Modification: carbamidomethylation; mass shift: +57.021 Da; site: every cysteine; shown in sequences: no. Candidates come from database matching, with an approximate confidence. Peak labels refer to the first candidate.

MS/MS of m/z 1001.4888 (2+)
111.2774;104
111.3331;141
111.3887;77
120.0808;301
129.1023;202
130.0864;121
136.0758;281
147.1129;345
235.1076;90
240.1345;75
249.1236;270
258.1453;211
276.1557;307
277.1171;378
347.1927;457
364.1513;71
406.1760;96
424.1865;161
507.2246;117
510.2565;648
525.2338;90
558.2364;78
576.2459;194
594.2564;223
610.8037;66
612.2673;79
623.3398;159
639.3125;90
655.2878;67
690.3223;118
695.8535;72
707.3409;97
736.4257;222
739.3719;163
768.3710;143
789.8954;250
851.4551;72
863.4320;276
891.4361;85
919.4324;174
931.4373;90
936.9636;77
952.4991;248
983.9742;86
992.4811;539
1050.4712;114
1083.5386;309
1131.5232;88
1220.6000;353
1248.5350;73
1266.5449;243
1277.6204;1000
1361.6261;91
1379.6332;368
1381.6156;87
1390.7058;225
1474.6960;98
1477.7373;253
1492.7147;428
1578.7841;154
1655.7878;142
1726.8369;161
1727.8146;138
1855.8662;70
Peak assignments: 147.1129 y1, 276.1557 y2, 347.1927 y3, 510.2565 y4, 623.3398 y5, 736.4257 y6, 851.4551 y7, 952.4991 y8, 1083.5386 y9, 1220.6000 y10, 610.8037 y10²⁺, 1277.6204 y11, 639.3125 y11²⁺, 1390.7058 y12, 695.8535 y12²⁺, 1477.7373 y13, 739.3719 y13²⁺, 1578.7841 y14, 789.8954 y14²⁺, 863.4320 y15²⁺, 936.9636 y16²⁺, 277.1171 b2, 424.1865 b3, 525.2338 b4, 612.2673 b5, 919.4324 b8, 1050.4712 b9, 1266.5449 b11, 1379.6332 b12, 690.3223 b12²⁺, 1492.7147 b13, 1655.7878 b14, 1855.8662 b16, 129.1023 y1-H2O, 130.0864 y1-NH3, 258.1453 y2-H2O, 406.1760 b3-H2O, 507.2246 b4-H2O, 594.2564 b5-H2O, 707.3409 b6-H2O, 1248.5350 b11-H2O, 1361.6261 b12-H2O, 1474.6960 b13-H2O, 249.1236 a2, 891.4361 a8, 992.4811 precursor-H2O²⁺, 235.1076 internal-YA, 364.1513 internal-YAE, 120.0808 imm. F, 136.0758 imm. Y
Possible identities: {"EFFTSIGHMTDLIYAEK": "99%"}
Calculated monoisotopic mass: 2000.9554 Da
Mass error: +3.8 ppm
Backbone bonds with an ion: 16 of 16
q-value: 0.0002
Protein match: Prolyl 4-hydroxylase subunit alpha-2 (P4ha2, Q60716)
Taxon: Mus musculus
Specificity: one end was not made by the enzyme
Residues whose order the peaks leave open: none

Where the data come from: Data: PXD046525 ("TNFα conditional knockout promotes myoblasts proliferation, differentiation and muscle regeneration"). Sample source (organism): Mus musculus. Recorded for this sample: material: primary myoblasts; genotype: floxed control (Tnf flox); time: 2 days differentiation; extract: cytoplasmic protein fraction. The protein sample was treated with trypsin for digestion. The spectra come from Orbitrap Exploris 480, and fragmentation was by HCD.